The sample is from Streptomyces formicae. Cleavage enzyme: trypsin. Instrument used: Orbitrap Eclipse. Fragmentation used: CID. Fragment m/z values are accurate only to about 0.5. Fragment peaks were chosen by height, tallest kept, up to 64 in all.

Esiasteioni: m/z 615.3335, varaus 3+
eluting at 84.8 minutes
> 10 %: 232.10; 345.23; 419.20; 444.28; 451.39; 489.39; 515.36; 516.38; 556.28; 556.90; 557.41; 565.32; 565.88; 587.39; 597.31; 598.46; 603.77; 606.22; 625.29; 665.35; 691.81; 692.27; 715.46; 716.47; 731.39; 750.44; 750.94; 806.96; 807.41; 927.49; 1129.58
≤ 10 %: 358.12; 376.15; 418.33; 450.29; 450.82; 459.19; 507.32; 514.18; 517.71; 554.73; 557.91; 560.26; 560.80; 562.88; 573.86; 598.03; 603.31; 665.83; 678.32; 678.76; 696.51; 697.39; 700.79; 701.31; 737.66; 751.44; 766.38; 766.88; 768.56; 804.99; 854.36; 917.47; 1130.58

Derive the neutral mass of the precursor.
Taking the proton mass 1.00728 off the m/z and then multiplying by 3 gives 1842.979 Da.

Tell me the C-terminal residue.
Arginine (R).

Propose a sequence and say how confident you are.
1. [TMTpro]-ALPEPDWDTAVLGR | near certain

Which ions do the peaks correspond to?
  232.10 y2+
  345.23 y3+
  376.15 b1+
  444.28 y4+
  450.29 y8-H2O++
  459.19 y8++
  489.39 b2+
  515.36 y5+
  556.28 y10-H2O++
  565.32 y10++
  665.35 b9++
  678.32 y12++
  691.81 b10-H2O++
  697.39 b4-H2O+
  700.79 b10++
  715.46 b4+
  716.47 b4+ 13C
  731.39 y7+
  750.44 b11++
  806.96 b12++
  917.47 y8+
  927.49 b6+
  1129.58 y10+
  1130.58 y10+ 13C